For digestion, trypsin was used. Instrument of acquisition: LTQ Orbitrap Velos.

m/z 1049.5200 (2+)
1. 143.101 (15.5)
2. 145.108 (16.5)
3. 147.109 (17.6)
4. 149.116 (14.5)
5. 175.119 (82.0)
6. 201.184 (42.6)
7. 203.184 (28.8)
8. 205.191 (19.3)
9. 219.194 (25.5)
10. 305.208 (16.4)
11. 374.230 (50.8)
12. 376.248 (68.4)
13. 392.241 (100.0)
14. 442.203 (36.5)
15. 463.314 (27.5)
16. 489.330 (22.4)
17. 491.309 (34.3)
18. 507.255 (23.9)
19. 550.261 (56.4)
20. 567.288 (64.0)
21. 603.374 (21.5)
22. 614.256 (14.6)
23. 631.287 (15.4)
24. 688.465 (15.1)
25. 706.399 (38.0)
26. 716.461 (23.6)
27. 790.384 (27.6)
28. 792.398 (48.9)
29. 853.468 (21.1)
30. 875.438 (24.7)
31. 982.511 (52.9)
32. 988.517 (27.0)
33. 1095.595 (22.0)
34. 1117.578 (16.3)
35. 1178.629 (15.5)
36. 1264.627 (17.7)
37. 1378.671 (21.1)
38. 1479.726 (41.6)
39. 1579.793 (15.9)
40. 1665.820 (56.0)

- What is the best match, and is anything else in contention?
  [iTRAQ8plex]-SVTNFELM[Oxidation]PQPPM[Oxidation]DR (prob. 0.99)

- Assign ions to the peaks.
  - b1, 392.241
- y1, 175.119
- y5-64, 567.288
- b6, 982.511
- y7-64, 792.398
- b4, 706.399
- b2, 491.309
- a2, 463.314
- b7, 1095.595
- b5, 853.468
- b8-64, 1178.629
- y5, 631.287
- y5-17, 614.256

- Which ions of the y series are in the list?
  y1 and y5.

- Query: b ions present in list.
  b1, b2, b4, b5, b6 and b7.